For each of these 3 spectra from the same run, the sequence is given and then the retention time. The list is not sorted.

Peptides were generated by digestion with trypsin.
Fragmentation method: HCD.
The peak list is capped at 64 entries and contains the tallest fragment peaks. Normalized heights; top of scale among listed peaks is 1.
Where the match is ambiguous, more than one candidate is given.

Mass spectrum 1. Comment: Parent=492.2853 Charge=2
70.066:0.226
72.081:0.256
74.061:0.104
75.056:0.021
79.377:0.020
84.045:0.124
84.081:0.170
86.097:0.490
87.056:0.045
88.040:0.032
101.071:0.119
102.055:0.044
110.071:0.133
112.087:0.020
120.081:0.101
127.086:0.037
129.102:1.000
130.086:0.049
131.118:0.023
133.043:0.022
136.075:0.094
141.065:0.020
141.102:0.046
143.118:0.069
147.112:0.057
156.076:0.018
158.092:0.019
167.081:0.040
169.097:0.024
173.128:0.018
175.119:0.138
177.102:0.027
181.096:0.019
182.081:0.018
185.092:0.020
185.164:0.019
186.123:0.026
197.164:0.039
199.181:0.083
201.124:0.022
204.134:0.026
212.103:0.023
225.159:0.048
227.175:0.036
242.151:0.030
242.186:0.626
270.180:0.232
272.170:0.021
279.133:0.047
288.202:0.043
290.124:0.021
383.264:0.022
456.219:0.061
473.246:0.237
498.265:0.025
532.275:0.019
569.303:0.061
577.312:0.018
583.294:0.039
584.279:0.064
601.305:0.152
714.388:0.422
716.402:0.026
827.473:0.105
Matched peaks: y1 +R (175.12), y4 +PSN (473.25), y5 +Q (601.31), y6 +I (714.39), y7 +L (827.47), b2 +(cam)-VL (270.18), b3 +I (383.26), y1-NH3 (158.09), y4-NH3 (456.22), y5-H2O (583.29), y5-NH3 (584.28), a1 (129.10), a2 (242.19), PS-H2O internal (167.08), PS internal (185.09), LI-CO internal (199.18), LI internal (227.18), IQ internal (242.15), imm(P) (70.07), imm(V) (72.08), imm(Q-NH3) (84.05), imm(L/I) (86.10), imm(N) (87.06), imm(Q) (101.07), imm(R-NH3) (112.09)
Match: (cam)-VLIQPSNR
How sure: 85%
RT: 26.2 min

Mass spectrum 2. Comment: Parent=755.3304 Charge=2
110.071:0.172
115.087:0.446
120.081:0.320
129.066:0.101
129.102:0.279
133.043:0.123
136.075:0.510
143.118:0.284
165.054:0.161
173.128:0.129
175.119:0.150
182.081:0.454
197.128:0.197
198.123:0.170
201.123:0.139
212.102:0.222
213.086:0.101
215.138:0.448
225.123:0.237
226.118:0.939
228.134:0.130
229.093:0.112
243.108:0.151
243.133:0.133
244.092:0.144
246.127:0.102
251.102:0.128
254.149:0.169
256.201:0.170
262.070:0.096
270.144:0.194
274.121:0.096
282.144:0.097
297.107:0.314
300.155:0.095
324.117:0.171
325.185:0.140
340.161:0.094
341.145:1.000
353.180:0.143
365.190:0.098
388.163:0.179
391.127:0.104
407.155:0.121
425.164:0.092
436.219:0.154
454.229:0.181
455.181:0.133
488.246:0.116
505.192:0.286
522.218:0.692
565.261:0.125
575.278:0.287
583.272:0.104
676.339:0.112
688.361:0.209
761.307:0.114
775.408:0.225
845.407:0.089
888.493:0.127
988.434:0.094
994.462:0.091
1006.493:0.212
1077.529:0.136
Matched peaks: y1 +Y (182.08), y2 +D (297.11), y3 +Q (425.16), y4 +P (522.22), b2 +EL (243.13), b3 +G (300.16), b7 (761.31), b9 +IN (988.43), y3-H2O (407.16), y4-NH3 (505.19), b2-H2O (225.12), b3-H2O (282.14), b4-H2O (353.18), b5-H2O (454.23), b6-H2O (583.27), a2 (215.14), INP internal (325.19), NPQ internal (340.16), PQD internal (341.15), C(cam)IN internal (388.16), TEC(cam) internal (391.13), imm(C(cam)) (133.04), imm(Y) (136.08)
Match: ELGATEC(cam)INPQDY
How sure: 99%
RT: 40.4 min

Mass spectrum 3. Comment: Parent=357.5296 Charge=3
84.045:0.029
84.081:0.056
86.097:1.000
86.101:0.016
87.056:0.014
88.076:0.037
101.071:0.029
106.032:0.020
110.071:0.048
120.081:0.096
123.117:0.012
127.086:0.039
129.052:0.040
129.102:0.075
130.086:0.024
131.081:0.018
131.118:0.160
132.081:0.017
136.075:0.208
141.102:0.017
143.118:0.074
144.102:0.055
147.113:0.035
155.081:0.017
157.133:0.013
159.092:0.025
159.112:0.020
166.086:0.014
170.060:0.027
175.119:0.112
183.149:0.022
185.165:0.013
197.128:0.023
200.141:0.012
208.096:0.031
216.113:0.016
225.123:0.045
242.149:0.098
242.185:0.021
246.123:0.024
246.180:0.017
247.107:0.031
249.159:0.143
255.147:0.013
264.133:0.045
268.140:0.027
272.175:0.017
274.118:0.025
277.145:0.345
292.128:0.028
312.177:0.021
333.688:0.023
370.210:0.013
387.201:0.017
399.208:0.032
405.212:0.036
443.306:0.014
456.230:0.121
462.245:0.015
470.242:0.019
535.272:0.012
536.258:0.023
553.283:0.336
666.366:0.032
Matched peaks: y1 +R (175.12), y2 +H (312.18), y3 +S (399.21), y4 +G (456.23), y5 +P (553.28), y5(2+) (277.15), y6 +L (666.37), y6(2+) (333.69), b2 +LQ (242.15), b3 +Y (405.21), y5-H2O (535.27), y5-NH3 (536.26), y5-H2O(2+) (268.14), y8-H2O(2+) (470.24), b2-NH3 (225.12), b3-H2O (387.20), PG-CO internal (127.09), PG internal (155.08), QY-CO internal (264.13), QY internal (292.13), imm(Q-NH3) (84.05), imm(L/I) (86.10), imm(Q) (101.07), imm(H) (110.07), imm(Y) (136.08)
Match: LQYLPGSHR
How sure: 99%
RT: 28.2 min